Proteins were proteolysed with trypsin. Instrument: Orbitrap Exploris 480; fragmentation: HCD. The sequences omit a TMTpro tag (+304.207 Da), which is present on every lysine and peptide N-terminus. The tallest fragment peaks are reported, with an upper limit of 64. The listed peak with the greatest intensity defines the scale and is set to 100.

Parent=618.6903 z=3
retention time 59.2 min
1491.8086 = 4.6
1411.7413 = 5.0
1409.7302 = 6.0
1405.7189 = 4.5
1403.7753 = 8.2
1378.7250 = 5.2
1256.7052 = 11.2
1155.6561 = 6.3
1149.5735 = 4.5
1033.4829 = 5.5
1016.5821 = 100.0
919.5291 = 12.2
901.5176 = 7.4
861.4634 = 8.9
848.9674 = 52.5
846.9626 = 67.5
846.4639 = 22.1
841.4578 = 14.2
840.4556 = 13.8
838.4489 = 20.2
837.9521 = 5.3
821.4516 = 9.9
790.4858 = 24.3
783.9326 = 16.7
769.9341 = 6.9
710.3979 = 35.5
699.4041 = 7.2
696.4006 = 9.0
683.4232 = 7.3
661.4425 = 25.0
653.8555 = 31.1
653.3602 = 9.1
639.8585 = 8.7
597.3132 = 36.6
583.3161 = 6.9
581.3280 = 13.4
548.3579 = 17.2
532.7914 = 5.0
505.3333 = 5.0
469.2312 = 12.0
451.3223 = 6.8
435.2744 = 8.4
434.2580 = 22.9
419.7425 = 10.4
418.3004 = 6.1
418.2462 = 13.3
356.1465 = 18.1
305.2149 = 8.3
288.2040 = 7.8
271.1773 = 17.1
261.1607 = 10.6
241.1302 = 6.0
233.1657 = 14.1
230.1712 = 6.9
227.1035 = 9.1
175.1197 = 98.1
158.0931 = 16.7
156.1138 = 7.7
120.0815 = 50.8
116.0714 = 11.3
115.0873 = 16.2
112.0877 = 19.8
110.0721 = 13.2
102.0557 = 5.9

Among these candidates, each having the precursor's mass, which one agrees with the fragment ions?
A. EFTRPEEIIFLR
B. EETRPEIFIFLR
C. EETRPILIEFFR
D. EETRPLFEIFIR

Answer A: EFTRPEEIIFLR. Ion matches (b and y): 16 for A, 9 for B, 3 for C and 9 for D.

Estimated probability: 99%
Peak assignments:
| m/z | ion |
|---|---|
| 1016.5821 | y8 |
| 175.1197 | y1 |
| 120.0815 | Imm-F |
| 597.3132 | b7²⁺ |
| 710.3979 | b9²⁺ |
| 653.8555 | b8²⁺ |
| 661.4425 | y5 |
| 790.4858 | y6 |
| 434.2580 | b1 |
| 112.0877 | Imm-R-NH3 |
| 356.1465 | int. PEE |
| 548.3579 | y4 |
| 271.1773 | y2-NH3 |
| 158.0931 | y1-NH3 |
| 783.9326 | b10²⁺ |
| 233.1657 | int. IF-CO |
| 581.3280 | b2 |
| 418.2462 | y3-NH3 |
| 919.5291 | y7 |
| 469.2312 | int. PEEI |
| 1256.7052 | y10-NH3 |
| 261.1607 | int. IF |
| 419.7425 | b4²⁺ |
| 821.4516 | b4-NH3 |
| 227.1035 | int. PE |
| 435.2744 | y3 |
| 305.2149 | intact tag |
| 1403.7753 | y11-NH3 |
| 288.2040 | y2 |
| 901.5176 | y7-H2O |
| 1155.6561 | y9-NH3 |
| 102.0557 | Imm-E |
| 532.7914 | b6²⁺ |